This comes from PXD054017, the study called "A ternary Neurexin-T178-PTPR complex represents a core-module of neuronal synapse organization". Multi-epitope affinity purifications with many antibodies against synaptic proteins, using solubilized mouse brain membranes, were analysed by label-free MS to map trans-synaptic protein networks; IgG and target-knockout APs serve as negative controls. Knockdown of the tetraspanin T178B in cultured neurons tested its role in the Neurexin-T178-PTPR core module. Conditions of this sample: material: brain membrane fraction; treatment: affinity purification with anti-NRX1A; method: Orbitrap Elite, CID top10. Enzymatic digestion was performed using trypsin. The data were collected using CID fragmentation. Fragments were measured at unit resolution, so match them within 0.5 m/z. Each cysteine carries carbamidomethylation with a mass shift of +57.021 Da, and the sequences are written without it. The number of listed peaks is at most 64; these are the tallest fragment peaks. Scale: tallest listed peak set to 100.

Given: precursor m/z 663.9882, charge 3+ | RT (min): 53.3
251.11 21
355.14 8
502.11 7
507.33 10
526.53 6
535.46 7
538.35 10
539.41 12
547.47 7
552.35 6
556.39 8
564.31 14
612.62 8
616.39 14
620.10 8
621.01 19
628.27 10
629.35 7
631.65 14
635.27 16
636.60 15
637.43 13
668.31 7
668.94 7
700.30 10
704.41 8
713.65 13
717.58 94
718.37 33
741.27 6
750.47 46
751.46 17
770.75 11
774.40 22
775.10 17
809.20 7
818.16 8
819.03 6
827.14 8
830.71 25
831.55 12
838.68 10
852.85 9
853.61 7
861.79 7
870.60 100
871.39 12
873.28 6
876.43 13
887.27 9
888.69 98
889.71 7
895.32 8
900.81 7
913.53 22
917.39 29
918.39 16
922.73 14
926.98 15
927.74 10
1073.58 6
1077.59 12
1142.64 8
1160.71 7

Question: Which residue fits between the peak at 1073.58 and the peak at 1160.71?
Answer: Peak-to-peak difference 87.13; matches serine (S), residue mass 87.03.

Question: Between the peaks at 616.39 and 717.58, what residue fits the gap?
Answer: Gap 101.19: threonine (T), residue mass 101.05.

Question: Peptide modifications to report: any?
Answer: Yes, it is modified: oxidation on M14.

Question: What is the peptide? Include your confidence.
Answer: HLSLLADYCSITNM(ox)HAK, probability 99%

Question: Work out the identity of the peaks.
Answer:
b2: 251.11
y3: 355.14
y4: 502.11
y9^2: 539.41
b5: 564.31
y5: 616.39
y10^2: 621.01
b6: 635.27
y6-17: 700.30
y6: 717.58
b7: 750.47
b7 13C: 751.46
y13^2: 770.75
y14^2: 827.14
y7: 830.71
y7 13C: 831.55
y15^2: 870.60
b15^2: 887.27
b8: 913.53
y8: 917.39
y8 13C: 918.39
b16^2: 922.73
y16^2: 926.98
b9: 1073.58
y9: 1077.59
b10-18: 1142.64
b10: 1160.71

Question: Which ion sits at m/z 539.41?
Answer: m/z: 539.41 | Ion: y9^2 | Description: the last 9 residues (CSITNMHAK), charge 2+

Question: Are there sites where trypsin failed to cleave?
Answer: No missed cleavages.

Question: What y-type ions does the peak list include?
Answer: y3, y4, y5, y6, y7, y8, y9, y10, y13, y14, y15 and y16.